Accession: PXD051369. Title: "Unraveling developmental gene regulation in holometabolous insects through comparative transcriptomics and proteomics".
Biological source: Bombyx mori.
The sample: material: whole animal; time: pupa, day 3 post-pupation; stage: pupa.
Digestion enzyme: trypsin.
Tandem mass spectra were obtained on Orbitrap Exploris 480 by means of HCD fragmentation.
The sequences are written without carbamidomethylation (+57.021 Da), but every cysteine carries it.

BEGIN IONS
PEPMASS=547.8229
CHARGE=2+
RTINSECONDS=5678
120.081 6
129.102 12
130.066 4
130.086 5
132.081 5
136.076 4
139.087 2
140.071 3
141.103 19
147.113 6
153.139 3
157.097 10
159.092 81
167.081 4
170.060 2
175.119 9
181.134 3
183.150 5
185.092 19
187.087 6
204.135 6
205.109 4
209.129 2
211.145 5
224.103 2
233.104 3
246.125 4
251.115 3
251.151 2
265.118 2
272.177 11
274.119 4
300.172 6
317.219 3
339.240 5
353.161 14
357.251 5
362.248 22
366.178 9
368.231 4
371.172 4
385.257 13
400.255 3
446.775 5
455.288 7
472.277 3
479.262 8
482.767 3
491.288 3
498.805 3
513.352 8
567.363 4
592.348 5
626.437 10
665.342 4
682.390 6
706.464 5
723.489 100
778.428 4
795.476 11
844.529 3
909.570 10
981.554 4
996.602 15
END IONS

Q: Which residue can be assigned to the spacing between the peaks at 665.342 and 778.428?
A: Delta = 113.086; match: leucine or isoleucine (L/I) (residue mass 113.084).

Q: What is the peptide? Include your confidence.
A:
* LWLDHLIGK (99%)

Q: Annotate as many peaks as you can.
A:
y1	147.11
y2	204.14
y3	317.22
y5	567.36
y6	682.39
y7	795.48
y8	981.55
b2	300.17
b5	665.34
b6	778.43
y1-H2O	129.10
y1-NH3	130.09
y8-NH3++	482.77
a2	272.18
a3	385.26
internal LDH	366.18
internal LDHL	479.26
immonium W	159.09

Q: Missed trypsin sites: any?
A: None present.